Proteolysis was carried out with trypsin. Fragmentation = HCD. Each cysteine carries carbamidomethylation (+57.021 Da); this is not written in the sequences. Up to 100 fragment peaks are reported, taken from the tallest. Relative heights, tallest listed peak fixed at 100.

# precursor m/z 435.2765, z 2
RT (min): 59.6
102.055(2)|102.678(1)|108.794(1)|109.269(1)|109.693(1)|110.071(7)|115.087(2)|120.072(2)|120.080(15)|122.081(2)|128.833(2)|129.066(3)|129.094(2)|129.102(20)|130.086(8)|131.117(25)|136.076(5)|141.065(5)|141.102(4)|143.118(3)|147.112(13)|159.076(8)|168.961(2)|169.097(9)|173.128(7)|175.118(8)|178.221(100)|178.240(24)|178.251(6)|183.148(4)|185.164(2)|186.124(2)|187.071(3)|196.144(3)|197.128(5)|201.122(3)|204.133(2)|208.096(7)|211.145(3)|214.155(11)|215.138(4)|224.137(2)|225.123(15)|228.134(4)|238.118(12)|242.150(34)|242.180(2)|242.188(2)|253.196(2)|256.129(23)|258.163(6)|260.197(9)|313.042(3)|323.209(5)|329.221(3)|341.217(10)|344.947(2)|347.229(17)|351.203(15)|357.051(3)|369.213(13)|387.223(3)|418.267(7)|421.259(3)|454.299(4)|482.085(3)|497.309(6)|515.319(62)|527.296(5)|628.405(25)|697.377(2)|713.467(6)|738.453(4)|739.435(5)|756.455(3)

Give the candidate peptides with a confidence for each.
- IQIPASLK: 0.99

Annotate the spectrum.
515.319	y5
242.150	b2
628.405	y6
256.129	internal PAS
129.102	y1-H2O
347.229	y3
225.123	b2-NH3
369.213	internal IPAS
147.112	y1
238.118	internal PAS-H2O
214.155	a2
260.197	y2
130.086	y1-NH3
418.267	y4
497.309	y5-H2O
258.163	y5++
739.435	y7-NH3
738.453	y7-H2O
201.122	y4-NH3++
329.221	y3-H2O
756.455	y7
224.137	b2-H2O
242.188	y2-H2O

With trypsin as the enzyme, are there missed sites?
None were missed.

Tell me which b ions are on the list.
b2.

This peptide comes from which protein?
Protein MRG1 (MRG1, Q94C32), residues 156 to 163 (other genes whose proteins hold it: 4).